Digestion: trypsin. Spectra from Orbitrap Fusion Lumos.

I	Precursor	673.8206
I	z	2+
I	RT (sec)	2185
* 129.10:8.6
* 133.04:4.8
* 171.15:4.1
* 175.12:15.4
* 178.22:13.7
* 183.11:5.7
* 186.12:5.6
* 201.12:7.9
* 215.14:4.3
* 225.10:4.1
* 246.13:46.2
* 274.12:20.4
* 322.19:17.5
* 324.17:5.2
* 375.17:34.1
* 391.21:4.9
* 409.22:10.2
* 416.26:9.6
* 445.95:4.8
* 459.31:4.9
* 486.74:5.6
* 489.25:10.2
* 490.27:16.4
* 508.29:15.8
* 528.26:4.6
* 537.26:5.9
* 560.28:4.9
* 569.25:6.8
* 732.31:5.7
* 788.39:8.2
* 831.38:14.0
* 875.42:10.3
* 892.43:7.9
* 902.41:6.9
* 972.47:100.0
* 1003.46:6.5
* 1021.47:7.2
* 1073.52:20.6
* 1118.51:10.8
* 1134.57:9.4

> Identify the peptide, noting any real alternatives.
1. C(cam)LTPSGAEDLQR - confident

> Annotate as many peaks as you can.
a1 133.04; y1 175.12; internal LT 215.14; a2 246.13; b2 274.12; b3 375.17; y3 416.26; y9++ 486.74; y10-H2O++ 528.26; y10++ 537.26; y7 788.39; y8 875.42; y9 972.47; y10 1073.52

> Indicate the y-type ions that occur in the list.
y1, y3, y7, y8, y9 and y10.

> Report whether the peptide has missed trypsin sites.
Count: 0.